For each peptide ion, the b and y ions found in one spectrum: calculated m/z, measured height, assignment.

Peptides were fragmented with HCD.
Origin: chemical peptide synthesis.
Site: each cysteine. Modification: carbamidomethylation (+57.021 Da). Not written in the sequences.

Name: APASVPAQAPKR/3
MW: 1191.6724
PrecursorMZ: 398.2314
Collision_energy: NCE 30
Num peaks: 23
169.097 26 b2
175.119 24 y1
200.637 5 y3++
236.156 2 y4++
240.134 12 b3
300.185 3 y5++
303.214 2 y2
327.166 1 b4
335.703 4 y6++
384.230 100 y7++
400.267 21 y3
426.235 3 b5
433.764 8 y8++
471.304 20 y4
477.280 7 y9++
512.799 9 y10++
523.287 4 b6
594.325 1 b7
599.362 16 y5
670.399 11 y6
767.452 50 y7
866.521 2 y8
953.553 1 y9

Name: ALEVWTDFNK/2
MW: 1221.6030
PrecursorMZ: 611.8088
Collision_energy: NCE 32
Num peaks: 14
147.113 5 y1
185.128 100 b2
261.156 20 y2
314.171 57 b3
405.693 3 y6++
408.224 24 y3
413.239 6 b4
455.227 2 y7++
523.251 21 y4
599.319 2 b5
624.299 39 y5
810.378 56 y6
909.446 26 y7
1038.489 23 y8

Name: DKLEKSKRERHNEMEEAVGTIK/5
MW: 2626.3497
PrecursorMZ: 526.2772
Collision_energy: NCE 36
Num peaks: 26
147.113 47 y1
209.637 1 y4++
244.129 17 b2
259.171 11 y5++
260.197 22 y2
357.213 9 b3
361.245 10 y3
418.266 100 y4
486.256 4 b4
493.293 2 b8++
507.946 2 b12+++
517.334 32 y5
550.961 28 b13+++
557.814 5 b9++
594.641 17 b14+++
637.655 57 b15+++
642.999 4 y16+++
672.009 7 y17+++
680.669 80 b16+++
701.383 4 b6
704.348 37 b17+++
825.937 12 b13++
891.457 6 b14++
899.947 6 y15++
955.979 10 b15++
1020.500 15 b16++

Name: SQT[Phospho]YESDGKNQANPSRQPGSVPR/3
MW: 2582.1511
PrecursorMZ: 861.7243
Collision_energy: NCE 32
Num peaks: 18
175.119 3 y1
216.098 27 b2
272.172 4 y2
397.112 13 b3
540.799 15 y10++
597.821 9 y11++
612.346 9 y6
633.339 12 y12++
689.218 5 b5
697.368 8 y13++
740.405 4 y7
754.390 26 y14++
818.437 10 y15++
846.948 73 y16++
904.462 27 y17++
947.978 100 y18++
1012.499 100 y19++
1094.031 65 y20++

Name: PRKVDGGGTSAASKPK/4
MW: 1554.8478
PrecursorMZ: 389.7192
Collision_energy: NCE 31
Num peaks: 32
147.113 11 y1
191.632 2 b3++
230.150 6 y4++
241.166 5 b4++
244.166 100 y2
254.161 9 b2
265.668 18 y5++
298.679 50 b5++
301.187 6 y6++
327.190 2 b6++
344.703 4 y7++
355.701 7 b7++
372.261 13 y3
382.256 9 b3
384.212 24 b8++
395.227 3 y8++
423.738 3 y9++
434.735 35 b9++
438.237 3 b14+++
452.248 2 y10++
459.293 60 y4
478.251 45 b10++
480.759 6 y11++
513.770 15 b11++
530.330 76 y5
549.289 2 b12++
596.352 10 b5
601.367 21 y6
653.373 5 b6
688.399 10 y7
710.394 3 b7
767.416 6 b8

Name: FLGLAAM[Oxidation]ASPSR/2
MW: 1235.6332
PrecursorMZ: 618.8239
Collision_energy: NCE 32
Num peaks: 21
175.119 7 y1
261.160 65 b2
318.181 100 b3
332.658 7 y6++
359.204 33 y3
368.176 9 y7++
403.695 7 y8++
431.265 6 b4
446.236 32 y4
460.237 7 y9++
488.748 3 y10++
502.302 4 b5
517.273 42 y5
573.340 2 b6
664.308 35 y6
720.375 1 b7
735.345 65 y7
806.383 83 y8
919.467 11 y9
976.488 93 y10
1089.572 4 y11

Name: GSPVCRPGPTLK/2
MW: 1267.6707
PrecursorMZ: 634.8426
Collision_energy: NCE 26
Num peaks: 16
145.061 1 b2
147.113 11 y1
242.114 2 b3
260.197 3 y2
341.182 2 b4
561.790 3 b11++
562.816 100 y10++
606.332 8 y11++
612.372 12 y6
657.314 7 b6
811.388 2 b8
928.503 14 y8
1009.488 3 b10
1027.572 5 y9
1122.572 9 b11
1124.625 2 y10

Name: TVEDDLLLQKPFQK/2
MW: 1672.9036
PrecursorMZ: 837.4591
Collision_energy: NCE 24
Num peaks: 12
201.123 40 b2
519.293 100 y4
560.220 20 b5
647.388 60 y5
673.304 20 b6
737.401 80 y12++
775.446 60 y6
786.388 40 b7
888.530 80 y7
1001.614 60 y8
1114.698 20 y9
1473.795 20 y12

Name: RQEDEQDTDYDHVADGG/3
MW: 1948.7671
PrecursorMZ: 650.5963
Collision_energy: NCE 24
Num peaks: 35
133.061 51 y2
248.088 32 y3
265.122 2 b4++
285.167 14 b2
319.125 6 y4
329.643 18 b5++
393.672 13 b6++
414.210 25 b3
417.175 4 y8++
418.193 3 y5
451.186 23 b7++
474.688 3 y9++
501.710 32 b8++
525.212 12 y10++
529.237 48 b4
555.252 10 y6
559.223 8 b9++
582.726 3 y11++
646.755 4 y12++
658.279 80 b5
670.279 21 y7
766.798 36 b12++
786.338 43 b6
816.332 55 b13++
833.342 38 y8
851.851 83 b14++
901.365 53 b7
909.364 100 b15++
937.875 18 b16++
948.369 47 y9
1002.412 7 b8
1049.417 27 y10
1117.439 16 b9
1164.444 23 y11
1395.530 5 b11

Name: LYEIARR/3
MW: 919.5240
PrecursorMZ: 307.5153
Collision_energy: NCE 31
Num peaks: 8
175.119 37 y1
201.632 3 y3++
258.174 34 y4++
322.696 48 y5++
402.257 12 y3
404.227 100 y6++
515.341 9 y4
644.384 5 y5

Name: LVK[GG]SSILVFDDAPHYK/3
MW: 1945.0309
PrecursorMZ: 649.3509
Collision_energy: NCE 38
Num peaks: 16
147.113 20 y1
213.160 16 b2
310.176 31 y2
447.235 42 y3
455.298 15 b3
542.330 6 b4
544.288 100 y4
615.325 37 y5
629.362 14 b5
730.352 37 y6
742.446 59 b6
845.379 55 y7
855.530 27 b7
992.447 69 y8
1091.516 24 y9
1204.600 6 y10

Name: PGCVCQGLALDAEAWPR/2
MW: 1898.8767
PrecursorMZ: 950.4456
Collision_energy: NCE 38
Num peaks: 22
155.081 15 b2
175.119 10 y1
272.172 33 y2
315.112 100 b3
414.181 20 b4
458.251 11 y3
529.288 38 y4
574.211 6 b5
658.331 6 y5
702.270 3 b6
729.368 73 y6
759.291 2 b7
844.395 25 y7
943.412 1 b9
957.479 18 y8
1028.516 36 y9
1141.600 11 y10
1171.523 1 b11
1198.621 45 y11
1326.680 14 y12
1486.711 20 y13
1585.779 5 y14

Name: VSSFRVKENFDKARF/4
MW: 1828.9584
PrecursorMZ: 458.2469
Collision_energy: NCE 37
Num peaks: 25
166.086 16 y1
187.108 11 b2
261.163 7 y4++
318.677 11 y5++
322.187 13 y2
392.211 21 y6++
393.224 57 y3
449.233 13 y7++
470.593 5 y11+++
513.754 6 y8++
519.616 4 y12+++
521.319 99 y4
548.627 30 y13+++
577.309 15 b5
577.637 80 y14+++
577.801 6 y9++
627.336 6 y10++
636.346 100 y5
705.386 33 y11++
778.920 12 y12++
783.415 35 y6
822.436 10 y13++
897.458 20 y7
1026.500 9 y8
1154.595 1 y9

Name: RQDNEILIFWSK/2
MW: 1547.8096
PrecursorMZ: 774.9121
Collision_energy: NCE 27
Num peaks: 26
147.113 19 y1
234.145 66 y2
285.167 2 b2
378.685 6 b6++
400.194 24 b3
420.224 59 y3
435.227 23 b7++
491.769 25 b8++
514.237 2 b4
565.304 11 b9++
567.293 66 y4
643.279 10 b5
658.343 11 b10++
680.377 17 y5
701.859 5 b11++
756.363 25 b6
793.461 10 y6
869.448 58 b7
906.545 3 y7
982.532 100 b8
1129.600 90 b9
1149.630 10 y9
1264.657 2 y10
1315.679 36 b10
1392.716 2 y11
1402.711 18 b11